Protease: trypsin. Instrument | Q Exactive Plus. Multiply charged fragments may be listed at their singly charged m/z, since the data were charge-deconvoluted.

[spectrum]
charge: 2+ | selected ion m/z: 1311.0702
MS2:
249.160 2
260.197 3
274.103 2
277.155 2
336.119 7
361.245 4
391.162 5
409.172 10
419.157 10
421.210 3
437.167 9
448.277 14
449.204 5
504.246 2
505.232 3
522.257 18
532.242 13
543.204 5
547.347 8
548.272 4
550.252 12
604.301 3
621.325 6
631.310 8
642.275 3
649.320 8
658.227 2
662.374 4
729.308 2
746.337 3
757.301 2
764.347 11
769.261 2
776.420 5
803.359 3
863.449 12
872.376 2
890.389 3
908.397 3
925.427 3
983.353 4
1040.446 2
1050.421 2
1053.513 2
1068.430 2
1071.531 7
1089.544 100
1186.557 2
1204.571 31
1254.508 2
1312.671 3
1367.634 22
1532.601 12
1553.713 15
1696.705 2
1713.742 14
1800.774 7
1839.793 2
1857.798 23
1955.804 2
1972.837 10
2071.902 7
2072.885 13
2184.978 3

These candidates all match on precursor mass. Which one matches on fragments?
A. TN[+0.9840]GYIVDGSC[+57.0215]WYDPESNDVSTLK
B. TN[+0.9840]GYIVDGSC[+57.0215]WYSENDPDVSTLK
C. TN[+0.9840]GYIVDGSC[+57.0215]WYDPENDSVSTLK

Option A, TN[+0.9840]GYIVDGSC[+57.0215]WYDPESNDVSTLK.

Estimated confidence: high, 95%
Peaks accounted for:
1089.544,y10
1204.571,y11
1857.798,y16
1367.634,y12
522.257,a5
1553.713,y13
1713.742,y14
448.277,y4
532.242,b5-H2O
863.449,y8
1532.601,b13
550.252,b5
764.347,b7
1972.837,y17
419.157,b4-H2O
409.172,a4
437.167,b4
547.347,y5
649.320,b6
631.310,b6-H2O
1800.774,y15
2071.902,y18
1071.531,y10-H2O
336.119,internal N[+0.9840]GY
621.325,a6
449.204,internal N[+0.9840]GYI
543.204,internal PESND
776.420,y7
361.245,y3
662.374,y6
2184.978,y19
890.389,b9-H2O
746.337,b7-H2O
260.197,y2
908.397,b9
642.275,internal PESNDV
803.359,b8-H2O
1186.557,y11-H2O
1050.421,b10-H2O
277.155,internal YI
1254.508,b11
1068.430,b10
1839.793,y16-H2O
1696.705,y14-NH3
274.103,b3
1955.804,y17-NH3
249.160,internal YI-CO